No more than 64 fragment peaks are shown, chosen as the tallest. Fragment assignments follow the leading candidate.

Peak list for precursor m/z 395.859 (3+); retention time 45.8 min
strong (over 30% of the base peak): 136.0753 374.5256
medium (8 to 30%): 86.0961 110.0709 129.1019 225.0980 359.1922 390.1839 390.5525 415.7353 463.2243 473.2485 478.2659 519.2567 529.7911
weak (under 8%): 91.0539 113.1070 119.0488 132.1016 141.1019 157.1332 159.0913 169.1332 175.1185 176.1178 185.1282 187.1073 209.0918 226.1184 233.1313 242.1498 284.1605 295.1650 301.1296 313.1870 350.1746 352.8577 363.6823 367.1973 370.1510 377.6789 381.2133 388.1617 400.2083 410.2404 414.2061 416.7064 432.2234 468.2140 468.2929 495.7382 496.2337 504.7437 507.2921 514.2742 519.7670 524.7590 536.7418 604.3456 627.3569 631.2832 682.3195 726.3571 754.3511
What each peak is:
* 86.0961 = immonium L/I
* 110.0709 = immonium H
* 132.1016 = y_1+
* 136.0753 = immonium Y
* 233.1313 = a_2+
* 295.1650 = y_2+
* 370.1510 = int. YSH-H2O
* 374.5256 = precursor-CH4SO+++
* 377.6789 = b_6++
* 388.1617 = int. YSH
* 390.1839 = precursor-NH3+++
* 432.2234 = y_3+
* 463.2243 = y_7++
* 519.2567 = y_4+
* 519.7670 = y_8++
* 682.3195 = y_5+
* 754.3511 = b_6+
Best candidate: M(+15.99)LDKYSHYL
Assignment confidence: near certain, 99%
Explained intensity: 50%; Bonds covered: 7 of 8; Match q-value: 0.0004; Source protein: Dedicator of cytokinesis protein 11 (DOCK11, Q5JSL3); Order not fixed by the main ion series: D3-K4

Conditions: This sample is of Homo sapiens origin. Recorded for this sample: run type: fraction series; strain: SK-N-MC expressing HLA-A*02:01; material: cells; health: Ewing sarcoma; treatment: interferon gamma; dose: 100 IU/mL; time: 24 h; extract: HLA class I peptides (bb7.2 immunoprecipitation); fraction: 10. Digestion: none; peptides measured without protease treatment. The instrument was Orbitrap Fusion, and the fragmentation method was HCD.